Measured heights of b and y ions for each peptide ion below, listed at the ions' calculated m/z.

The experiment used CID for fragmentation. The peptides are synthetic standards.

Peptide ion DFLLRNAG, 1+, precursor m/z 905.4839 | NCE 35
(263.1026, 10) [b2]
(376.1867, 30) [b3]
(489.2708, 10) [b4]
(530.3045, 40) [y5]
(643.3886, 20) [y6]
(645.3719, 80) [b5]
(759.4148, 40) [b6]
(790.4570, 999) [y7]
(830.4519, 60) [b7]

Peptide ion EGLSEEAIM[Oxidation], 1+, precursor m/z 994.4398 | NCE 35
(350.1744, 35) [y3]
(479.2170, 81) [y4]
(516.2300, 35) [b5]
(608.2596, 46) [y5]
(645.2726, 93) [b6]
(695.2916, 81) [y6]
(716.3098, 476) [b7]
(808.3757, 35) [y7]
(829.3938, 999) [b8]

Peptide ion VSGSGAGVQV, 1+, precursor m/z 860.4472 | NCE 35
(402.2347, 57) [y4]
(459.2198, 94) [b6]
(473.2718, 75) [y5]
(516.2413, 207) [b7]
(530.2933, 170) [y6]
(615.3097, 923) [b8]
(617.3253, 94) [y7]
(674.3468, 377) [y8]
(743.3682, 999) [b9]
(761.3788, 113) [y9]

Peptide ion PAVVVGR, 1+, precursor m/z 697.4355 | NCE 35
(232.1404, 40) [y2]
(268.1656, 739) [b3]
(331.2088, 70) [y3]
(367.2340, 999) [b4]
(430.2773, 60) [y4]
(466.3024, 450) [b5]
(523.3239, 130) [b6]
(529.3456, 70) [y5]
(600.3828, 50) [y6]

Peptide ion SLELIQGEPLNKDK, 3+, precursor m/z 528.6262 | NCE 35
(201.1234, 100) [b2]
(330.1660, 30) [b3]
(357.7109, 10) [y6(2+)]
(443.2500, 20) [b4]
(450.7429, 30) [y8(2+)]
(514.7722, 50) [y9(2+)]
(571.3142, 110) [y10(2+)]
(627.8563, 150) [y11(2+)]
(692.3776, 999) [y12(2+)]
(748.9196, 20) [y13(2+)]

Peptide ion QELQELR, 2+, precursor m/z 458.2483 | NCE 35
(175.1190, 300) [y1]
(258.1085, 150) [b2]
(273.1557, 40) [y4(2+)]
(288.2030, 629) [y2]
(329.6978, 320) [y5(2+)]
(371.1925, 180) [b3]
(394.2191, 90) [y6(2+)]
(417.2456, 999) [y3]
(499.2511, 20) [b4]
(545.3042, 420) [y4]
(628.2937, 140) [b5]
(658.3882, 220) [y5]
(741.3777, 80) [b6]
(787.4308, 50) [y6]

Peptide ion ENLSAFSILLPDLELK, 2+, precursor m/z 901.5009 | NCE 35
(515.2460, 80) [b5]
(527.3314, 40) [y9(2+)]
(617.3505, 80) [y5]
(644.3816, 80) [y11(2+)]
(662.3144, 80) [b6]
(679.9001, 80) [y12(2+)]
(714.4033, 999) [y6]
(723.4161, 120) [y13(2+)]
(749.3464, 120) [b7]
(779.9582, 120) [y14(2+)]
(827.4873, 599) [y7]
(836.9796, 120) [y15(2+)]
(862.4305, 360) [b8]
(940.5714, 519) [y8]
(975.5146, 200) [b9]
(1053.6554, 160) [y9]
(1088.5986, 280) [b10]
(1140.6875, 160) [y10]
(1287.7559, 120) [y11]
(1358.7930, 40) [y12]
(1413.7625, 40) [b13]
(1542.8051, 40) [b14]
(1558.9091, 40) [y14]

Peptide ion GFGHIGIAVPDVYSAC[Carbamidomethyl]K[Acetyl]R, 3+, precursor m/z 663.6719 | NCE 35
(200.0924, 20) [b4(2+)]
(256.6344, 10) [b5(2+)]
(262.1186, 10) [b3]
(332.1658, 20) [y5(2+)]
(341.6872, 30) [b7(2+)]
(345.2245, 70) [y2]
(377.2057, 10) [b8(2+)]
(399.1775, 20) [b4]
(413.6974, 160) [y6(2+)]
(426.7400, 110) [b9(2+)]
(463.2317, 40) [y7(2+)]
(475.2664, 80) [b10(2+)]
(505.2551, 370) [y3]
(512.2616, 20) [b5]
(520.7451, 10) [y8(2+)]
(532.7798, 140) [b11(2+)]
(569.2831, 999) [b6]
(576.2922, 280) [y4]
(582.3140, 509) [b12(2+)]
(618.8057, 150) [y10(2+)]
(654.3243, 290) [y11(2+)]
(682.3671, 80) [b7]
(707.3617, 320) [b14(2+)]
(710.8663, 90) [y12(2+)]
(739.3770, 30) [y13(2+)]
(742.8802, 180) [b15(2+)]
(753.4042, 100) [b8]
(795.9191, 80) [y14(2+)]
(822.8956, 130) [b16(2+)]
(826.3876, 370) [y6]
(852.4727, 839) [b9]
(864.4485, 40) [y15(2+)]
(892.9592, 30) [y16(2+)]
(907.9484, 170) [b17(2+)]
(925.4560, 20) [y7]
(966.4935, 10) [y17(2+)]
(1040.4829, 30) [y8]
(1064.5524, 60) [b11]
(1137.5358, 190) [y9]
(1163.6207, 110) [b12]

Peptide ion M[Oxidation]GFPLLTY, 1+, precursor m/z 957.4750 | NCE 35
(352.1326, 80) [b3]
(396.2129, 30) [y3]
(449.1853, 20) [b4]
(509.2970, 10) [y4]
(562.2694, 260) [b5]
(606.3497, 999) [y5]
(675.3535, 849) [b6]
(753.4182, 120) [y6]
(776.4011, 669) [b7]
(810.4396, 20) [y7]

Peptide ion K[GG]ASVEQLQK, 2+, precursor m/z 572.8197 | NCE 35
(275.1714, 70) [y2]
(314.1823, 360) [b2]
(315.1663, 40) [b5(2+)]
(372.7162, 20) [y6(2+)]
(388.2554, 110) [y3]
(401.2143, 110) [b3]
(416.2322, 10) [y7(2+)]
(435.7376, 10) [b7(2+)]
(451.7507, 20) [y8(2+)]
(500.2827, 260) [b4]
(516.3140, 999) [y4]
(629.3253, 130) [b5]
(645.3566, 470) [y5]
(744.4250, 200) [y6]
(757.3839, 120) [b6]
(831.4570, 949) [y7]
(870.4680, 170) [b7]
(902.4942, 160) [y8]
(998.5266, 230) [b8]

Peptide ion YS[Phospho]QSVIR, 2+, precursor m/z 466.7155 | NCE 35
(175.1190, 420) [y1]
(288.2030, 999) [y2]
(301.6847, 130) [y5(2+)]
(331.0690, 410) [b2]
(385.1838, 40) [y6(2+)]
(387.2714, 320) [y3]
(474.3035, 879) [y4]
(546.1595, 60) [b4]
(602.3621, 759) [y5]
(645.2280, 40) [b5]
(758.3121, 20) [b6]
(769.3604, 260) [y6]

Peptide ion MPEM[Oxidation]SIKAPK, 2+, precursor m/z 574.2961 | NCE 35
(229.1005, 55) [b2]
(244.1656, 278) [y2]
(315.2027, 389) [y3]
(358.1431, 166) [b3]
(443.2976, 166) [y4]
(452.7170, 111) [b8(2+)]
(460.2495, 250) [y8(2+)]
(501.2434, 166) [b9(2+)]
(505.1785, 83) [b4]
(508.7759, 999) [y9(2+)]
(556.3817, 749) [y5]
(643.4138, 166) [y6]
(705.2946, 139) [b6]
(790.4492, 194) [y7]
(833.3896, 305) [b7]
(904.4267, 444) [b8]
(919.4918, 222) [y8]
(1001.4794, 28) [b9]
(1016.5445, 194) [y9]